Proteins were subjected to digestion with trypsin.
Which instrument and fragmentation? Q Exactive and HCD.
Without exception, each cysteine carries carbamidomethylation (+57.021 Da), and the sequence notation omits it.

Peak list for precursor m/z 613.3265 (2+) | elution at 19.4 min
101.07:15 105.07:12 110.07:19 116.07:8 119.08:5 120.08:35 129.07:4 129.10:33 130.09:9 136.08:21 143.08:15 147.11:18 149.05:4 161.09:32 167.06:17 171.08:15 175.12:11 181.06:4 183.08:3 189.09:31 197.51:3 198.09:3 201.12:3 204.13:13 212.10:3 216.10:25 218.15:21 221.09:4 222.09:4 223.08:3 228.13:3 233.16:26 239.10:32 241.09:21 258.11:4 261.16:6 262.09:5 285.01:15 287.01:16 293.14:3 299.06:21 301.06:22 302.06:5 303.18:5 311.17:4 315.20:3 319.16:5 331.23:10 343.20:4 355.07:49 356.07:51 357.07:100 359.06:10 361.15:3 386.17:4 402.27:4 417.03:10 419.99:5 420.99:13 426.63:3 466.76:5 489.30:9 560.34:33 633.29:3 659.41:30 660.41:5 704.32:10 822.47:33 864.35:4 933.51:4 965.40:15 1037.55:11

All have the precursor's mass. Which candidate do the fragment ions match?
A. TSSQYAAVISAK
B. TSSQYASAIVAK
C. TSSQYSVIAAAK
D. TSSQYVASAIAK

The answer is D. Matches (b and y ions) = 6 for A, 6 for B, 6 for C and 10 for D.

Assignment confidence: secure, 99%
Fragment annotation: 147.11 is y1, 218.15 is y2, 331.23 is y3, 402.27 is y4, 489.30 is y5, 560.34 is y6, 659.41 is y7, 822.47 is y8, 1037.55 is y10, 189.09 is b2, 129.10 is y1-H2O, 130.09 is y1-NH3, 201.12 is y2-NH3, 933.51 is y9-NH3, 466.76 is y9-H2O(2+), 171.08 is b2-H2O, 258.11 is b3-H2O, 386.17 is b4-H2O, 161.09 is a2, 343.20 is int(ASAI), 101.07 is imm. Q, 136.08 is imm. Y